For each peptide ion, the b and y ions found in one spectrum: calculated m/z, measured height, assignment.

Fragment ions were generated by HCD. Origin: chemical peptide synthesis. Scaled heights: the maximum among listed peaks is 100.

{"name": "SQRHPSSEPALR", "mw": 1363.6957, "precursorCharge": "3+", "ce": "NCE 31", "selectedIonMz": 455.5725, "mz_array": [175.119, 216.098, 228.650, 255.133, 347.175, 359.240, 372.199, 428.730, 456.293, 509.258, 575.310, 585.336, 672.367, 759.400, 856.452], "intensity_array": [36, 7, 22, 12, 27, 8, 32, 64, 79, 100, 12, 14, 60, 41, 12], "label": ["y1", "b2", "y4(2+)", "b4(2+)", "b6(2+)", "y3", "b3", "y8(2+)", "y4", "b4", "y10(2+)", "y5", "y6", "y7", "y8"]}

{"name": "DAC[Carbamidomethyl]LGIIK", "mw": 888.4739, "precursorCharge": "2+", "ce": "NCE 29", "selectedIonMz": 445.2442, "mz_array": [147.113, 187.071, 260.197, 347.102, 352.212, 373.281, 387.731, 430.302, 460.186, 517.208, 543.386, 630.292, 703.417, 743.376, 774.454], "intensity_array": [26, 33, 27, 24, 26, 4, 5, 54, 1, 7, 60, 3, 100, 1, 4], "label": ["y1", "b2", "y2", "b3", "y6(2+)", "y3", "y7(2+)", "y4", "b4", "b5", "y5", "b6", "y6", "b7", "y7"]}

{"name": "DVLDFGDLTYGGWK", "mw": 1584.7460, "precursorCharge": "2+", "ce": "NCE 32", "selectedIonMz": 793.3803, "mz_array": [147.113, 215.103, 328.187, 333.192, 390.214, 443.214, 447.235, 610.298, 711.346, 824.430, 939.457, 996.479, 1143.547, 1258.574, 1371.658], "intensity_array": [19, 100, 20, 9, 14, 24, 45, 41, 44, 30, 21, 89, 71, 71, 16], "label": ["y1", "b2", "b3", "y2", "y3", "b4", "y4", "y5", "y6", "y7", "y8", "y9", "y10", "y11", "y12"]}

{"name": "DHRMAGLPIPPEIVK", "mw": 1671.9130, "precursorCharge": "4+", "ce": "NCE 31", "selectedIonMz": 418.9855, "mz_array": [147.113, 246.181, 253.093, 293.184, 306.140, 334.650, 341.710, 359.265, 391.192, 409.194, 439.719, 488.308, 496.261, 585.361, 668.293, 682.413, 781.377], "intensity_array": [16, 9, 2, 4, 1, 28, 32, 10, 100, 1, 45, 5, 3, 56, 41, 66, 69], "label": ["y1", "y2", "b2", "y5(2+)", "b5(2+)", "b6(2+)", "y6(2+)", "y3", "b7(2+)", "b3", "b8(2+)", "y4", "b9(2+)", "y5", "b6", "y6", "b7"]}

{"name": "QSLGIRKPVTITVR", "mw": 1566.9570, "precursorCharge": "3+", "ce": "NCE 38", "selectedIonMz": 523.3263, "mz_array": [175.119, 216.098, 274.187, 375.235, 393.248, 488.319, 499.287, 535.346, 589.367, 591.888, 620.398, 655.389, 676.940, 688.435, 720.456, 785.488, 913.583], "intensity_array": [100, 14, 11, 29, 6, 30, 3, 17, 92, 9, 91, 13, 86, 22, 47, 44, 12], "label": ["y1", "b2", "y2", "y3", "y7(2+)", "y4", "b5", "y9(2+)", "y5", "y10(2+)", "y11(2+)", "b6", "y12(2+)", "y6", "y13(2+)", "y7", "y8"]}

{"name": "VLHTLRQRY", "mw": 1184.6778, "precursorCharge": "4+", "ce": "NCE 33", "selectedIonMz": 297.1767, "mz_array": [182.081, 325.182, 368.217, 418.741, 466.241, 487.270], "intensity_array": [16, 64, 14, 100, 20, 79], "label": ["y1", "y7(3+)", "y5(2+)", "y6(2+)", "y3", "y7(2+)"]}